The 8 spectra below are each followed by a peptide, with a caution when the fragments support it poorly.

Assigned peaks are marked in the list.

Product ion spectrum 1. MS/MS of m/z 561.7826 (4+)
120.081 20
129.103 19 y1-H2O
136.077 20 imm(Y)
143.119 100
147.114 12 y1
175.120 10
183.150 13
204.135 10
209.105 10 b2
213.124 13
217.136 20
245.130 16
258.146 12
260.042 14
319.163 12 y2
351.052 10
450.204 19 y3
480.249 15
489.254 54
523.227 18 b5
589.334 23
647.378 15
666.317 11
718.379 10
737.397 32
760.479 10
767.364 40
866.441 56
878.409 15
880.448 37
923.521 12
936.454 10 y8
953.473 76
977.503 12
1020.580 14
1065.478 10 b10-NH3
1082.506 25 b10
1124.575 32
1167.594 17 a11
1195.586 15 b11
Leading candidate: HAAENPGKYNILGTNTIMD[+57.0215]K (35%)

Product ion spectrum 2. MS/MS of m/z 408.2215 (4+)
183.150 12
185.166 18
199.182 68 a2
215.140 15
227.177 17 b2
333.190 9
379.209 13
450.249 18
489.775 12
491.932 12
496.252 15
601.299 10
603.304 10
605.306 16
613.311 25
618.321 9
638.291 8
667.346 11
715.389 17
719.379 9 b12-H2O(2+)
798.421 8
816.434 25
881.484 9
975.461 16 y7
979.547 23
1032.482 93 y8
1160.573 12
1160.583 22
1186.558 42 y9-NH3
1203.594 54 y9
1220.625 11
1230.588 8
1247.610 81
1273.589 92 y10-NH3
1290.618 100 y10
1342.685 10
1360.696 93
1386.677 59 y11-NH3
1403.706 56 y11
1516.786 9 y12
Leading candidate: LLLSK[+43.0058]GHSC[+57.0215]YRPR (45%) / [+43.0058]-LLLSKGHSC[+57.0215]YRPR (25%)

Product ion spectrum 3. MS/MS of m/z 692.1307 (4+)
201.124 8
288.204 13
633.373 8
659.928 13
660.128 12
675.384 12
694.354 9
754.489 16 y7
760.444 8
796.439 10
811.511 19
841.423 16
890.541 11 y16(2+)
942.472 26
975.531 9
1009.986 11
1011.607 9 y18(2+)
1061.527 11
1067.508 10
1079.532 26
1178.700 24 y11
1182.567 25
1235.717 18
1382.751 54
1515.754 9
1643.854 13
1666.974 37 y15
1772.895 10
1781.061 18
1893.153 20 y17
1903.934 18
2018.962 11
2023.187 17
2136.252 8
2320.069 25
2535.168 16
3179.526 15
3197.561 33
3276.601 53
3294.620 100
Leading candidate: NAAENMLEILGFK[+57.0215]VPQAQPTKPALK (20%) / NAAENMLEILGFKVPQAQPTK[+57.0215]PALK (10%)

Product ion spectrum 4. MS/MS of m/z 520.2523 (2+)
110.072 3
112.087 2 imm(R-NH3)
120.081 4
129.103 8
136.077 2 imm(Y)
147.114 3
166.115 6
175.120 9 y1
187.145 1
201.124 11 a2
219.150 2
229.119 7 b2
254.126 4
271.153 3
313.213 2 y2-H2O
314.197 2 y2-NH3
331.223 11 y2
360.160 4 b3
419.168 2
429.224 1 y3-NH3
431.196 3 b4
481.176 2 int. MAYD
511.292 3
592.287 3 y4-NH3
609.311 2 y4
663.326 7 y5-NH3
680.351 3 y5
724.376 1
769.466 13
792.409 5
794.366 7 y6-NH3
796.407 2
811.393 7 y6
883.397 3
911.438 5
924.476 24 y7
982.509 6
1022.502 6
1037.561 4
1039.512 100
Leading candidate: DLMAYDRR (99%)

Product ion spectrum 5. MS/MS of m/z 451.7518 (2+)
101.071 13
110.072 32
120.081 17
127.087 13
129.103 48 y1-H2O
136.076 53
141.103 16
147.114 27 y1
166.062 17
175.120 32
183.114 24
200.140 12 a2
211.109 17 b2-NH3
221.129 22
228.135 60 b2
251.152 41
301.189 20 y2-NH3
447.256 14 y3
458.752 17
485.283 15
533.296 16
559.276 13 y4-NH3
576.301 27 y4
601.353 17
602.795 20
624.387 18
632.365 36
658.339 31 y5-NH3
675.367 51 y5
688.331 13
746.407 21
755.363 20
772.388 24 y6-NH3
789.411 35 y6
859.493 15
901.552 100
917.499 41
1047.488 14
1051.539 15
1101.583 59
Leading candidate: LNVEEK[+43.0058]K (90%)

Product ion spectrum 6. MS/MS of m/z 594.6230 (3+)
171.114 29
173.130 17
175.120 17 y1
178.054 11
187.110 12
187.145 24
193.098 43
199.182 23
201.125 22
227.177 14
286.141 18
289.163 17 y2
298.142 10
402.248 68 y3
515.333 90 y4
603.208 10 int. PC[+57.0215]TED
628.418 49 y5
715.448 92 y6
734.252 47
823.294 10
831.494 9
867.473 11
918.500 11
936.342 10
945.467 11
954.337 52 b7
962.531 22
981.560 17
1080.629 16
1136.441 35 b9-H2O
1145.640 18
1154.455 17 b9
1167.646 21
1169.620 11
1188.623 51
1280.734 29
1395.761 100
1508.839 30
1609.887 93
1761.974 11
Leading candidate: [+57.0215]-MPC[+57.0215]TEDYLSLILNR (45%) / MPC[+57.0215]TED[+57.0215]YLSLILNR (10%) / M[+57.0215]PC[+57.0215]TEDYLSLILNR (10%) / MPC[+57.0215]TE[+57.0215]DYLSLILNR (5%)

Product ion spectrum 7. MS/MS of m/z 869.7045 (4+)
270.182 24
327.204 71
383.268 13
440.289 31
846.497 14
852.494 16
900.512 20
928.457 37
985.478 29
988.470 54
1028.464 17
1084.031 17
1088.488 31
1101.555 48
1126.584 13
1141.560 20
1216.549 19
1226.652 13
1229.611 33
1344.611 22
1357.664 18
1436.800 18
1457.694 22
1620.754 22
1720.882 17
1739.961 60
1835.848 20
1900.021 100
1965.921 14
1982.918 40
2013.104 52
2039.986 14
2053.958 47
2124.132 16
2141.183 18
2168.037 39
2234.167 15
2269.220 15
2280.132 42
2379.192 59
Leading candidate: unknown

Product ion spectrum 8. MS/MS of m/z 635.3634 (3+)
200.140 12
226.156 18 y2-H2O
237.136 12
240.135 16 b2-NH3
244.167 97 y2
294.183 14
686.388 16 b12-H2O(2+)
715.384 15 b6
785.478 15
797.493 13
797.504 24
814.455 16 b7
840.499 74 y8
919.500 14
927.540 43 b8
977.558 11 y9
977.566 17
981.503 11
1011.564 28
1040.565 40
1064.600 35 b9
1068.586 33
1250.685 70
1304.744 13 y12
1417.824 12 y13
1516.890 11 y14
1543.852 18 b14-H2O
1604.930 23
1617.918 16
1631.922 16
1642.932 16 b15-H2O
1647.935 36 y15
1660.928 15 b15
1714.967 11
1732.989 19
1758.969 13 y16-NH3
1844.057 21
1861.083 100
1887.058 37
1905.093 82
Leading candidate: KQMVIDVLHPGK[+43.0058]ATVPK (85%)

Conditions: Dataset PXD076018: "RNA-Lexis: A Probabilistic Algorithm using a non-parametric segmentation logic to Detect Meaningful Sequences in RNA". The biological source of the sample is Homo sapiens. Digested with trypsin. Instrument = Orbitrap Exploris 480. Charge deconvolution was applied to those fragments whose charge was readable.